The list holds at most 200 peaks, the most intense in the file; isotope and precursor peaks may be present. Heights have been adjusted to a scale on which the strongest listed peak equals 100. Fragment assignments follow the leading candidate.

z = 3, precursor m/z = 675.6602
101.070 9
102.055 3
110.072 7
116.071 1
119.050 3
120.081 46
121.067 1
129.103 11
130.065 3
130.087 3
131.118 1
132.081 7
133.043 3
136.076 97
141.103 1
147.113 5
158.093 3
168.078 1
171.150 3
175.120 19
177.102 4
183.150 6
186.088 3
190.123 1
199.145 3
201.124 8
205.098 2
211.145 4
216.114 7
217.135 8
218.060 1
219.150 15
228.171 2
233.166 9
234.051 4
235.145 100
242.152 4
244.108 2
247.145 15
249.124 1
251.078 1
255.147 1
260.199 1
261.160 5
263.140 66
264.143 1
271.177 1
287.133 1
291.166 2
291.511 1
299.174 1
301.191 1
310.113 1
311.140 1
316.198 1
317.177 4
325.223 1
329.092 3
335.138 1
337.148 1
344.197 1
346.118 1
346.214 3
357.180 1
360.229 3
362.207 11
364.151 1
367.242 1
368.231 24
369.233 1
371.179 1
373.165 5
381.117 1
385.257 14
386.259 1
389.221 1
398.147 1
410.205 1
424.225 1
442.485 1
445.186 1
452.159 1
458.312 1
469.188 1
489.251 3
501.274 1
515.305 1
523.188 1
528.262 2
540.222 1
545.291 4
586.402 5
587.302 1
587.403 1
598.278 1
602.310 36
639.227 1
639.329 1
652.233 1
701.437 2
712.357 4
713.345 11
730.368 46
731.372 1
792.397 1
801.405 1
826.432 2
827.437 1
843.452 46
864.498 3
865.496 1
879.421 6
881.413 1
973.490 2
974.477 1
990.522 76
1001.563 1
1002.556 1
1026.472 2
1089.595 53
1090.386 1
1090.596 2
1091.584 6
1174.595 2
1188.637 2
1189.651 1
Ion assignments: [(136.076, "Imm-Y"), (120.081, "Imm-F"), (175.120, "y1"), (101.070, "Imm-Q"), (110.072, "Imm-H"), (216.114, "a2"), (586.402, "y5"), (102.055, "Imm-E"), (158.093, "y1-NH3"), (864.498, "y7"), (244.108, "b2"), (701.437, "y6"), (271.177, "y2-NH3"), (1001.563, "y8"), (501.274, "y8++"), (458.312, "y4"), (587.302, "y10++"), (865.496, "y7 M+1"), (587.403, "y5 M+1")]
Assignment: GWQGFEFGDHYDKLGIR (90%)
Modifications: none; Chemical formula: C94H129N25O26; Monoisotopic mass: 2023.9541 Da; Bond coverage: 8 of 16; Source protein: Cyclohex-1-ene-1-carbonyl-CoA dehydrogenase (FUT82_13575, A0A0B7GZ80)
Likely interfering peptide: YVVFLQGC(cam)PLR (2+, m/z 676.36): b2 263.140, b3 362.207, y3 385.257, y4 545.291, y5 602.310, y6 730.368, y7 843.452, y8 990.522, y9 1089.595

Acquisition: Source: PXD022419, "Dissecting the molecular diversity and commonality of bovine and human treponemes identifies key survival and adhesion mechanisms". Sample conditions: material: cell pellet. The proteins had been digested by trypsin. Source instrument: Q Exactive.